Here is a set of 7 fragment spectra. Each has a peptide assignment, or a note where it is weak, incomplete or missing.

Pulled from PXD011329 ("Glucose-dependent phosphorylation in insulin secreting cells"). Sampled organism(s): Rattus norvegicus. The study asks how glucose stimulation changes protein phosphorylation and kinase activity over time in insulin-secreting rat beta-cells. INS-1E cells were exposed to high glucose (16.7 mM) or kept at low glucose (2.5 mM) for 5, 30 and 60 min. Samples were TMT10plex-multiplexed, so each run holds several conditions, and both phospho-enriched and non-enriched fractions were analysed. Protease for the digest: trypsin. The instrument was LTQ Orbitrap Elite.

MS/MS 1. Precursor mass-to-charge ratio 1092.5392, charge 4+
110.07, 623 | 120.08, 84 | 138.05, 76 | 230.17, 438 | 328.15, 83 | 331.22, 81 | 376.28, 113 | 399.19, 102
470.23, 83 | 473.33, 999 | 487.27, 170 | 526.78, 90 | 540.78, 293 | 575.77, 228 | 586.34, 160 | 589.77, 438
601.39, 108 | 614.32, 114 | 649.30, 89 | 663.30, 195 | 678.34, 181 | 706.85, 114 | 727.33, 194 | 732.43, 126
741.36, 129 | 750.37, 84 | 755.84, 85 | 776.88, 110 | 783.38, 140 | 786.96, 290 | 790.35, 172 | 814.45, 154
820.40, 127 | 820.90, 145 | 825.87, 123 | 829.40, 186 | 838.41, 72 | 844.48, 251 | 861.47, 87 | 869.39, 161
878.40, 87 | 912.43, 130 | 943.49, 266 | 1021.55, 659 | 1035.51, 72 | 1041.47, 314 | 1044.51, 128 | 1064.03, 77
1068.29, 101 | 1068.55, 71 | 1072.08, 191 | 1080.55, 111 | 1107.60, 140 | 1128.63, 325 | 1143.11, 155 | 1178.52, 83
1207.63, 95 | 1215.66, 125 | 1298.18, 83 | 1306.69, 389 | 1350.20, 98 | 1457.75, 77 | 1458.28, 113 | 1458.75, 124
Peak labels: y1 = 376.28, y2 = 473.33, y3 = 601.39, y4 = 732.43, y5 = 861.47, y8 = 1128.63, y9 = 1215.66, y10++ = 786.96, y11++ = 844.48, y15++ = 1021.55, y16++ = 1072.08, y17++ = 1107.60, y18++ = 1143.11, y19++ = 1207.63, y21++ = 1306.69, y22++ = 1350.20, y25++ = 1457.75, b1 = 331.22, b5 = 783.38, b6 = 912.43, b7 = 1041.47, b8 = 1178.52, b8++ = 589.77, b9++ = 663.30, b10++ = 727.33, b11++ = 755.84, b14++ = 878.40, b3-H3PO4 = 487.27, b4-H3PO4 = 586.34, b6-H3PO4 = 814.45, b7-H3PO4 = 943.49, b8-H3PO4 = 1080.55, b8-H3PO4++ = 540.78, b9-H3PO4++ = 614.32, b10-H3PO4++ = 678.34, b11-H3PO4++ = 706.85, b12-H3PO4++ = 750.37, b12-H2O++ = 790.35, b13-H2O++ = 825.87, b14-H3PO4++ = 829.40, b14-H2O++ = 869.39, int(PTE) = 328.15, int(PTEA) = 399.19, int(PTEAA) = 470.23, Imm-H = 110.07, Imm-F = 120.08, cleaved tag = 230.17
First choice: [+229.1629]-TSS[+79.9663]VVEEHFQGSASPTEAATPAADDK[+229.1629]SPGLEMQPK[+229.1629] - 55% or [+229.1629]-TS[+79.9663]SVVEEHFQGSASPTEAATPAADDK[+229.1629]SPGLEMQPK[+229.1629] - 45%
Precursor neutral mass: 4366.128 Da

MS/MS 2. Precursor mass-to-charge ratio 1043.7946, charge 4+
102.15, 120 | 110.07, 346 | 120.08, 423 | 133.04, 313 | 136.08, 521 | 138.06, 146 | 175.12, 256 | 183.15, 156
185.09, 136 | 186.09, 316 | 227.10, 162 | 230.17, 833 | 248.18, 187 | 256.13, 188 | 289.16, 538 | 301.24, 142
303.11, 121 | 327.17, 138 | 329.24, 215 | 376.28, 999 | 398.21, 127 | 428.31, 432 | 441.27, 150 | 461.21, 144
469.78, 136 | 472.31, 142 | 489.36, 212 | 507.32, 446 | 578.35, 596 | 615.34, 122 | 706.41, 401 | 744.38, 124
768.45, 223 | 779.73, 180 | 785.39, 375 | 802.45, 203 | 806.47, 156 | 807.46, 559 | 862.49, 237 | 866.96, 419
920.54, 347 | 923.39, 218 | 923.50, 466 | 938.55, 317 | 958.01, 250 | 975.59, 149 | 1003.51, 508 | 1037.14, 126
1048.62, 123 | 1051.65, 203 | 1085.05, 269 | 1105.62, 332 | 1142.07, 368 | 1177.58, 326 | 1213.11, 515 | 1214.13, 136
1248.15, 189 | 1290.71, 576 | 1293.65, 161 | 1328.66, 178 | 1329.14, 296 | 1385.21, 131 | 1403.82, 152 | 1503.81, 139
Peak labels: y1 = 376.28, y2 = 507.32, y3 = 578.35, y4 = 706.41, y5 = 807.46, y6 = 920.54, y8 = 1105.62, y10 = 1290.71, b1 = 329.24, b2 = 428.31, b5 = 768.45, b7 = 938.55, b14++ = 866.96, b15++ = 923.50, b16++ = 1003.51, b17++ = 1085.05, b18++ = 1142.07, b19++ = 1177.58, b20++ = 1213.11, a1 = 301.24, int(NA) = 186.09, int(PE) = 227.10, int(AAC[+57.0215]) = 303.11, Imm-H = 110.07, Imm-C(cam) = 133.04, Imm-Y = 136.08, cleaved tag = 230.17
First choice: [+229.1629]-VVPENLGLQEGTHELC[+57.0215]YNAAC[+57.0215]ALIGQGQLTQAMK[+229.1629] - 99%
Theoretical neutral mass: 4171.1270 Da
Precursor neutral mass: 4171.149 Da
Residues the ladder does not order: P3-N5, L6-G7, L8-E14, C21-I24, G25-Q26, G27-Q28

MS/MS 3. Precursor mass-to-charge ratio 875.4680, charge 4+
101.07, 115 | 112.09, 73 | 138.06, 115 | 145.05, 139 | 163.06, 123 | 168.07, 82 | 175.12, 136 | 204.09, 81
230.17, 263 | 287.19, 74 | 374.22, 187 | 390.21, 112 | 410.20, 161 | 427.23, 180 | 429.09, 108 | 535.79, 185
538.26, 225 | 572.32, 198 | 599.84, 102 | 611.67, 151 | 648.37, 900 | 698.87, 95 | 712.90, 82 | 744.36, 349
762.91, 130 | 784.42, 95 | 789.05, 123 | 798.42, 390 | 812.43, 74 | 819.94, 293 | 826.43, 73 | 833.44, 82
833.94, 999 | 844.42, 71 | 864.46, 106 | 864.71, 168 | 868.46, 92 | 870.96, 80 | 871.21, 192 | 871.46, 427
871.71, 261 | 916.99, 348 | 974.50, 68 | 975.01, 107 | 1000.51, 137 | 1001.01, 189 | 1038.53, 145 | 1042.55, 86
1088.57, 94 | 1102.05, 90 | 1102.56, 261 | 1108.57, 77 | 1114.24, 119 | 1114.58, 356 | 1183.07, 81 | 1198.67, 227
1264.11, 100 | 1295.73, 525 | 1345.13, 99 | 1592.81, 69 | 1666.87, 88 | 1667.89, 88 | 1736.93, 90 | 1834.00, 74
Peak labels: y1 = 175.12, y3 = 390.21, y6 = 744.36, y8 = 1198.67, y8++ = 599.84, y9 = 1295.73, y9++ = 648.37, y12++ = 819.94, y13++ = 868.46, y14++ = 916.99, y14+++ = 611.67, y28+++ = 1042.55, b1 = 287.19, b2 = 374.22, b4 = 572.32, b9++ = 535.79, b13++ = 698.87, b14++ = 762.91, b15++ = 798.42, b16 = 1666.87, b16++ = 833.94, b19++ = 974.50, b20++ = 1038.53, b21++ = 1102.56, parent-H2O++++ = 870.96, parent-NH3++++ = 871.21, int(PPSQ) = 410.20, int(PPSQQ) = 538.26, Imm-Q = 101.07, Imm-R-NH3 = 112.09, cleaved tag = 230.17, parent-NH3++++ 13C = 871.46, parent-NH3++++ 13C2 = 871.71, b19++ 13C = 975.01
First choice: [+229.1629]-GSPTPSGTRPTAGQAAPPSQQPPK[+229.1629]PQEQSR - 99%
Theoretical neutral mass: 3497.8381 Da
Protein: Protein piccolo (Pclo, Q9JKS6)
Protein positions: 825-854
Precursor neutral mass: 3497.843 Da
Residues the ladder does not order: P3-T4, P5-R9, P10-G13, P23-K24, P25-E27, Q28-S29

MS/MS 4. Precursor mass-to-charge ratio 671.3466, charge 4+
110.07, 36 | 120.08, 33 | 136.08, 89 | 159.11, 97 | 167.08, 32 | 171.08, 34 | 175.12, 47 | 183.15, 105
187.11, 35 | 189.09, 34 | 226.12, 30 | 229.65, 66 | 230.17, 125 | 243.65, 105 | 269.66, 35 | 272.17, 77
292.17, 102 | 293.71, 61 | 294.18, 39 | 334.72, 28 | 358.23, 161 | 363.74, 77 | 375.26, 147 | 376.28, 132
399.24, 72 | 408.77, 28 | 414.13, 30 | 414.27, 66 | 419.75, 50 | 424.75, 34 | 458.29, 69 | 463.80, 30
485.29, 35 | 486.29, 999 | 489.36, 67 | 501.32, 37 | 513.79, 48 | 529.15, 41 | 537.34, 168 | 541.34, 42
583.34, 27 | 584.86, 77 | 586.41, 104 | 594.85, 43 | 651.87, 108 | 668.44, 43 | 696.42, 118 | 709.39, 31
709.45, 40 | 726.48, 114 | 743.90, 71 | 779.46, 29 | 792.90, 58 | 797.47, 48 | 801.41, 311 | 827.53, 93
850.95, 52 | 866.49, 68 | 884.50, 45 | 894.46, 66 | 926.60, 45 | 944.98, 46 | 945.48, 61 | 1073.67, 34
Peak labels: y1 = 175.12, y2 = 272.17, y4 = 726.48, y4++ = 363.74, y5 = 827.53, y5++ = 414.27, y6 = 926.60, y6++ = 463.80, y7 = 1073.67, y7++ = 537.34, y8++ = 594.85, y9++ = 651.87, b1 = 358.23, b2 = 486.29, b3 = 583.34, b4 = 696.42, b5 = 797.47, b6 = 884.50, y4-NH3 = 709.45, y11-H3PO4++ = 743.90, y12-H3PO4++ = 801.41, y13-H3PO4++ = 850.95, y14-H3PO4++ = 894.46, y15-H3PO4++ = 944.98, b5-H2O = 779.46, b6-H2O = 866.49, a2 = 458.29, int(SV-CO) = 159.11, int(TS-H2O) = 171.08, int(SV) = 187.11, int(TS) = 189.09, int(QP) = 226.12, Imm-F = 120.08, cleaved tag = 230.17, y15-H3PO4++ 13C = 945.48
First choice: [+229.1629]-QQPLTSVDS[+79.9663]DNDFVTPK[+229.1629]PR - 99%
Theoretical neutral mass: 2681.3468 Da
Protein: Condensin complex subunit 1 (Ncapd2, A6ILS7)
Protein positions: 1317-1335
Precursor neutral mass: 2681.357 Da
Residues the ladder does not order: V7-D10, P16-K17

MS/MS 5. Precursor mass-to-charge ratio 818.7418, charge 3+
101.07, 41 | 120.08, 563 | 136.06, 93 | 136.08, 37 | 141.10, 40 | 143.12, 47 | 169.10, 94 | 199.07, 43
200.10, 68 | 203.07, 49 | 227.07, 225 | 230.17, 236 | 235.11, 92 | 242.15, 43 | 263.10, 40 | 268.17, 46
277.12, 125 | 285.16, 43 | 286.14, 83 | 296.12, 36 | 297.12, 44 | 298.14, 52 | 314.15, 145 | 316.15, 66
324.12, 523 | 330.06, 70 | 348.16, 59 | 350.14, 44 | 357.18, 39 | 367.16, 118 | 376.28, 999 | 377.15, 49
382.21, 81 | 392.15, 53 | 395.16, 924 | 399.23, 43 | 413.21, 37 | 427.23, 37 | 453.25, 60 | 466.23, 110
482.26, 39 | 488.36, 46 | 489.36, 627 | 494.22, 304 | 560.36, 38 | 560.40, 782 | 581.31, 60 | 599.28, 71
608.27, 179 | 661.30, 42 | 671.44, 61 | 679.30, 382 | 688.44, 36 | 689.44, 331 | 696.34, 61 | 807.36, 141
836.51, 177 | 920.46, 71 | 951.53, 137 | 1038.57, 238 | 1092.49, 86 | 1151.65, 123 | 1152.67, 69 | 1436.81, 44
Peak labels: y1 = 376.28, y2 = 489.36, y3 = 560.40, y4 = 689.44, y5 = 836.51, y6 = 951.53, y7 = 1038.57, y8 = 1151.65, b2-H3PO4 = 227.07, b3-H3PO4 = 324.12, b4-H3PO4 = 395.16, b5-H3PO4 = 494.22, b6-H3PO4 = 608.27, b7-H3PO4 = 679.30, b8-H3PO4 = 807.36, b11-H3PO4 = 1092.49, int(PA-CO) = 141.10, int(PA) = 169.10, int(AQ) = 200.10, int(SD) = 203.07, int(DF-CO) = 235.11, int(QL) = 242.15, int(DF) = 263.10, int(PAV) = 268.17, int(FE) = 277.12, int(AVN) = 285.16, int(LDG) = 286.14, int(ISD-H2O) = 298.14, int(NAQ) = 314.15, int(ISD) = 316.15, int(FEA) = 348.16, int(SDF) = 350.14, int(QLD) = 357.18, int(PAVN) = 382.21, int(DFE) = 392.15, int(LDGI) = 399.23, int(VNAQ) = 413.21, int(NAQL) = 427.23, int(PAVNAQ) = 581.31, Imm-Q = 101.07, Imm-F = 120.08, cleaved tag = 230.17
First choice: [+42.0106]-S[+79.9663]DPAVNAQLDGIISDFEALK[+229.1629] - 99%
Theoretical neutral mass: 2453.1930 Da
Protein: Septin-9 (Septin9, A6HL12)
Protein positions: 2-21
Precursor neutral mass: 2453.204 Da
Residues the ladder does not order: S1-I12

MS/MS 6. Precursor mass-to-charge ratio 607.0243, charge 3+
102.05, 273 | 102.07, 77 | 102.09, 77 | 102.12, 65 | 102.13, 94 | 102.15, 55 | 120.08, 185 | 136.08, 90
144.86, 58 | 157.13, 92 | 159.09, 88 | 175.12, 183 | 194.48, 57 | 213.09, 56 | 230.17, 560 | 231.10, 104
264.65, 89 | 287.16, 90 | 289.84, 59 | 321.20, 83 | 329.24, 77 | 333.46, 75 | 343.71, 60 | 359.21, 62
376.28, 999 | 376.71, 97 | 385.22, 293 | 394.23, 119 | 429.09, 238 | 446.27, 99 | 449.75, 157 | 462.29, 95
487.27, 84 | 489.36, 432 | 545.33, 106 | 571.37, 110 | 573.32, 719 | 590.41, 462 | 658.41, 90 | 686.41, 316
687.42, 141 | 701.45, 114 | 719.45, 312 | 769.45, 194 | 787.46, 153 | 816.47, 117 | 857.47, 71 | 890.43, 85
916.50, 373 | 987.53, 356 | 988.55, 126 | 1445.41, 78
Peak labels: y1 = 376.28, y2 = 489.36, y3 = 590.41, y4 = 719.45, b3 = 573.32, b4 = 686.41, b6 = 916.50, b7 = 987.53, y4-H2O = 701.45, b5-H2O = 769.45, a3 = 545.33, a4 = 658.41, int(TE-H2O) = 213.09, int(TE) = 231.10, Imm-E = 102.05, cleaved tag = 230.17
First choice: [+229.1629]-TNQLTEALETIK[+229.1629] - 99%
Theoretical neutral mass: 1818.0504 Da
Protein: Golgin B1 (Golgb1, G3V6A8)
Protein positions: 2415-2426
Precursor neutral mass: 1818.051 Da
Residues the ladder does not order: T1-Q3, T5-E6

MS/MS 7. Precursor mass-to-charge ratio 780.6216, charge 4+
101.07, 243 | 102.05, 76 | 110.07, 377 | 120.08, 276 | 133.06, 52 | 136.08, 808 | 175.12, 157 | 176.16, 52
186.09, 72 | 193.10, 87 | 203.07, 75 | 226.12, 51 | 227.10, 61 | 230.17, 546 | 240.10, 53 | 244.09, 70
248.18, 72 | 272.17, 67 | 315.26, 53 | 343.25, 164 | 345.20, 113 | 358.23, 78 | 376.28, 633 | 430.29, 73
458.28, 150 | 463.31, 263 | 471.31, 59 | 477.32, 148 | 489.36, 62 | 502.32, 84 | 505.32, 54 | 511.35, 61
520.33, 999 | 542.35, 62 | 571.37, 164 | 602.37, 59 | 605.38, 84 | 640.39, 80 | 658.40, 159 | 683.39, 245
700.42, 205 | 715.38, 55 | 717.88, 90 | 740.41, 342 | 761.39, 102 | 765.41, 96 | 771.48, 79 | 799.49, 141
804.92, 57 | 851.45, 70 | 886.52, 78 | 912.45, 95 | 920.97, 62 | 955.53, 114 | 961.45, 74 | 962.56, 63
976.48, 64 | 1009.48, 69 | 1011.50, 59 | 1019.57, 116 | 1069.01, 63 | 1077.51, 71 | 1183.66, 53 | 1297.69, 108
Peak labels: y1 = 376.28, y2 = 463.31, y3 = 520.33, y4 = 683.39, y5 = 740.41, b1 = 345.20, b2 = 458.28, b3 = 571.37, b4 = 658.40, b5 = 771.48, b16++ = 961.45, y3-H2O = 502.32, y6-NH3 = 851.45, b4-H2O = 640.39, b7-H3PO4 = 955.53, b10-H3PO4 = 1297.69, b11-H3PO4++ = 717.88, b12-H3PO4++ = 761.39, b16-H3PO4++ = 912.45, b17-H3PO4++ = 976.48, b19-H3PO4++ = 1077.51, a2 = 430.29, int(GQ) = 186.09, int(SD) = 203.07, int(DQ) = 244.09, Imm-Q = 101.07, Imm-H = 110.07, Imm-Y = 136.08, cleaved tag = 230.17
First choice: [+229.1629]-DLISLDS[+79.9663]IDNHSSTGGQSDQGYGSK[+229.1629] - 98%
Theoretical neutral mass: 3118.4498 Da
Precursor neutral mass: 3118.457 Da
Residues the ladder does not order: D6-G16, Q17-Q20